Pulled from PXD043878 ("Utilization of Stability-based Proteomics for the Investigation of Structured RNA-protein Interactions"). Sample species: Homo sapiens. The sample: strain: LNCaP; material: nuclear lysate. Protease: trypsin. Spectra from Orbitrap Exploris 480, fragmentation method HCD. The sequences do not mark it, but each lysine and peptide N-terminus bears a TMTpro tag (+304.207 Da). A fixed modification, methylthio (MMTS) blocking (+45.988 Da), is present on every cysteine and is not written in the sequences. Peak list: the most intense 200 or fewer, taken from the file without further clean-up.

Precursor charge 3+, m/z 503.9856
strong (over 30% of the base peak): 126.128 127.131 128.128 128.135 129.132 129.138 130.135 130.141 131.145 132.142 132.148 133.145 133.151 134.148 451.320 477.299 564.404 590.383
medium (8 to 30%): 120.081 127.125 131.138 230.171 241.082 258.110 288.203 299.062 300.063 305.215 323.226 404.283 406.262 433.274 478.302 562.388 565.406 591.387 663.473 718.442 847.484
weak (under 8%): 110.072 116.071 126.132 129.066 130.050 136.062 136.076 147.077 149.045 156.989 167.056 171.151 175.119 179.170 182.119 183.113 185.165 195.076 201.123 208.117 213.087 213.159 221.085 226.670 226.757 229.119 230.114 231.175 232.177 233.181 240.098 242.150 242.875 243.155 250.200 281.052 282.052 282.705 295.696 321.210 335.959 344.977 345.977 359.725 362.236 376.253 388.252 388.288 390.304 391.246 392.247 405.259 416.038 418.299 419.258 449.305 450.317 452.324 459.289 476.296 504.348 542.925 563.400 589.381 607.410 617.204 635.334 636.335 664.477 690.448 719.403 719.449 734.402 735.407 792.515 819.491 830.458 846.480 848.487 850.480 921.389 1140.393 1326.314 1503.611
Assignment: TALQEVLK [firm]
Elemental formula: C56[13C]14H122N12[15N]4O19
Calculated monoisotopic mass: 1508.9423 Da
Explained intensity: 78%
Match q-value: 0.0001
Taxon: Homo sapiens
Peptide ends: one end was not made by the enzyme
Order not fixed by the main ion series: none
What each peak is:
m/z 126.128: reporter ion
m/z 126.132: reporter ion
m/z 127.125: reporter ion
m/z 127.131: reporter ion
m/z 128.128: reporter ion
m/z 128.135: reporter ion
m/z 129.132: reporter ion
m/z 129.138: reporter ion
m/z 130.135: reporter ion
m/z 130.141: reporter ion
m/z 131.138: reporter ion
m/z 131.145: reporter ion
m/z 132.142: reporter ion
m/z 132.148: reporter ion
m/z 133.145: reporter ion
m/z 133.151: reporter ion
m/z 134.148: reporter ion
m/z 185.165: internal-VL-CO
m/z 201.123: internal-EV-CO
m/z 213.159: internal-VL
m/z 229.119: internal-EV
m/z 230.114: internal-QE-CO
m/z 240.098: internal-QE-H2O
m/z 242.150: internal-LQ
m/z 243.155: internal-LQ isotope
m/z 258.110: internal-QE
m/z 282.705: y2++
m/z 305.215: cleaved tag
m/z 388.252: y4-NH3++
m/z 406.262: b1+
m/z 449.305: a2+
m/z 451.320: y1+
m/z 452.324: y1+ isotope
m/z 459.289: b2-H2O+
m/z 477.299: b2+
m/z 478.302: b2+ isotope
m/z 562.388: a3+
m/z 564.404: y2+
m/z 565.406: y2+ isotope
m/z 590.383: b3+
m/z 591.387: b3+ isotope
m/z 663.473: y3+
m/z 664.477: y3+ isotope
m/z 690.448: a4+
m/z 718.442: b4+
m/z 719.449: b4+ isotope
m/z 792.515: y4+
m/z 819.491: a5+
m/z 830.458: b5-NH3+
m/z 847.484: b5+
m/z 848.487: b5+ isotope